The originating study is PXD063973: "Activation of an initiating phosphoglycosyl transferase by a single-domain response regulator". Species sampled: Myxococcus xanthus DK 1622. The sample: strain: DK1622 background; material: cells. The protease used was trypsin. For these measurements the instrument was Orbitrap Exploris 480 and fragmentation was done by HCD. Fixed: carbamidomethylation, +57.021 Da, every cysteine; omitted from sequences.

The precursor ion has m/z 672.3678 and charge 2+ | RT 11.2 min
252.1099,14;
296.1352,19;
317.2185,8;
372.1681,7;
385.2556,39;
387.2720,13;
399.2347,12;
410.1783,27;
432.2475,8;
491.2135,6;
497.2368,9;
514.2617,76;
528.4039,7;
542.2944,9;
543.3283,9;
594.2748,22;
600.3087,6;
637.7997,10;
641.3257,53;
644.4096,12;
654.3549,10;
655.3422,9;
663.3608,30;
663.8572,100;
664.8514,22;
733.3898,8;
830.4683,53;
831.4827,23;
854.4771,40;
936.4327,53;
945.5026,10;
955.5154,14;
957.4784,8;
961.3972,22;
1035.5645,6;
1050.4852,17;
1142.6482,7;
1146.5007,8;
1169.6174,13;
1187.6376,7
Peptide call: RIEDGEKEVLR, 99%
Monoisotopic mass: 1342.7205 Da; Error: +0.4 ppm; Backbone bonds with an ion: 6 of 10; Precursor neutral mass: 1342.721 Da
Annotation: 387.27 [y3], 399.23 [b3], 497.24 [b4-NH3], 514.26 [b4], 644.41 [y5], 663.36 [parent-H2O++], 663.86 [parent-NH3++], 830.47 [y7], 945.50 [y8], 1169.62 [b10], 1187.64 [y10]